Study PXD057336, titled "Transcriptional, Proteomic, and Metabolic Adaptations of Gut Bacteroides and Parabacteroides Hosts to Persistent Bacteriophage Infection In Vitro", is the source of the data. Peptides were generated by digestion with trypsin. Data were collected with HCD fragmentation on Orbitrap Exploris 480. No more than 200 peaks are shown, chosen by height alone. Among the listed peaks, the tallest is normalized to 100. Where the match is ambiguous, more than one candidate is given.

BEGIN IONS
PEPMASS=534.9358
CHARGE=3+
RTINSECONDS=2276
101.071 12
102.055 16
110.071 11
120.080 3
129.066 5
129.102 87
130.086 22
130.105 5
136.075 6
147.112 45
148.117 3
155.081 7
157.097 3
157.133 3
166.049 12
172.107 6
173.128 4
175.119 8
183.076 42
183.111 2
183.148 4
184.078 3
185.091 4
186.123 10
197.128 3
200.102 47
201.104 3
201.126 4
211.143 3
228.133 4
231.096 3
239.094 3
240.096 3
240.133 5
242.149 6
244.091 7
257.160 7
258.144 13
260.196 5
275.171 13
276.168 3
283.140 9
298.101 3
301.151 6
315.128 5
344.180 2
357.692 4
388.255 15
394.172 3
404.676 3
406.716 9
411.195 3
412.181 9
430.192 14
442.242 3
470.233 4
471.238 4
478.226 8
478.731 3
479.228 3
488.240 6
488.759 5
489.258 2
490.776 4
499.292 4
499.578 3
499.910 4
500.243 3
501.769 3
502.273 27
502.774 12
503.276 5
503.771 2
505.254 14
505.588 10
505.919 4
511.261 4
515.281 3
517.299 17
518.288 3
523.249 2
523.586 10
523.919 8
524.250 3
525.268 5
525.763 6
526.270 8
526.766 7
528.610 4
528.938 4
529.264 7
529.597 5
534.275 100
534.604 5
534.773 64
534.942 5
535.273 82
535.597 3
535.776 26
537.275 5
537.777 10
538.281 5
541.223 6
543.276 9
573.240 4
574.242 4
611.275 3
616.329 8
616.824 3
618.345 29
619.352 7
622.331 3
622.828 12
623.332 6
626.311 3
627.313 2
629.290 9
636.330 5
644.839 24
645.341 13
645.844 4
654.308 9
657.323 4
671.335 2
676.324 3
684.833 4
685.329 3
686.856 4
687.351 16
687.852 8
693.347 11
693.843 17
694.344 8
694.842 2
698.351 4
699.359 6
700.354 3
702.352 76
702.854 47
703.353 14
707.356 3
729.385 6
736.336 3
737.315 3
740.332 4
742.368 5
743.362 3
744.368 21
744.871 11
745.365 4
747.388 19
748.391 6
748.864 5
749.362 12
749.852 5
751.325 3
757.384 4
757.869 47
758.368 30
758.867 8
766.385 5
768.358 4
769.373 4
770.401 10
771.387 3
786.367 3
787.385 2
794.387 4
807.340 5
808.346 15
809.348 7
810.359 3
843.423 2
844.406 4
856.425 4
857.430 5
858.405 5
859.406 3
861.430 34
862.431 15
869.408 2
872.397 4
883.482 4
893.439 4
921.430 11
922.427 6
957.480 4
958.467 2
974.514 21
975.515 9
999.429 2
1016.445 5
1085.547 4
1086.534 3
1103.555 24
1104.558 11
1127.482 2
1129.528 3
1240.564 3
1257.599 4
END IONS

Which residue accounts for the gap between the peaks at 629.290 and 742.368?
With a residue mass of 113.084, leucine or isoleucine (L/I) matches the gap of 113.078.

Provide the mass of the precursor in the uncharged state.
Neutral mass: 1601.786 Da; formula: (m/z − 1.00728) × 3.

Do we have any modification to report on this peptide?
Yes. To be listed: deamidation on N3.

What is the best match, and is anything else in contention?
AQN[Deamidated]GKEINETELQK
Confidence: 0.99

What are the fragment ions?
- Imm-Q, 101.071
- Imm-E, 102.055
- y1-H2O, 129.102
- y1-NH3, 130.086
- y1-H2O iso1, 130.105
- y1, 147.112
- y1 iso1, 148.117
- a2, 172.107
- b2-NH3, 183.076
- b2-NH3 iso1, 184.078
- internal GK, 186.123
- b2, 200.102
- b2 iso1, 201.104
- internal IN, 228.133
- internal ET, 231.096
- internal LQ, 242.149
- internal QN[Deamidated], 244.091
- y2-H2O, 257.160
- y2-NH3, 258.144
- y2, 275.171
- b3-NH3, 298.101
- internal N[Deamidated]GK, 301.151
- b3, 315.128
- internal TEL, 344.180
- y3, 388.255
- internal N[Deamidated]GKE, 430.192
- y13+++, 511.261
- y4, 517.299
- precursor-H2O+++, 528.938
- precursor-NH3+++, 529.264
- precursor-NH3+++ iso1, 529.597
- y9-H2O++, 543.276
- b6-H2O, 611.275
- y10++, 616.329
- y5, 618.345
- y5 iso1, 619.352
- b6, 629.290
- y11-NH3++, 636.330
- y11++, 644.839
- y11++ iso1, 645.341
- y11++ iso2, 645.844
- y12-H2O++, 693.347
- y12-NH3++, 693.843
- y12-NH3++ iso1, 694.344
- y12-NH3++ iso2, 694.842
- y12++, 702.352
- y12++ iso1, 702.854
- y12++ iso2, 703.353
- b7, 742.368
- y6, 747.388
- y6 iso1, 748.391
- y13-H2O++, 757.384
- y13-NH3++, 757.869
- y13-NH3++ iso1, 758.368
- y13-NH3++ iso2, 758.867
- y13++, 766.385
- y7-H2O, 843.423
- y7-NH3, 844.406
- y7, 861.430
- y7 iso1, 862.431
- y8-NH3, 957.480
- y8, 974.514
- y8 iso1, 975.515
- y9-H2O, 1085.547
- y9-NH3, 1086.534
- y9, 1103.555
- y9 iso1, 1104.558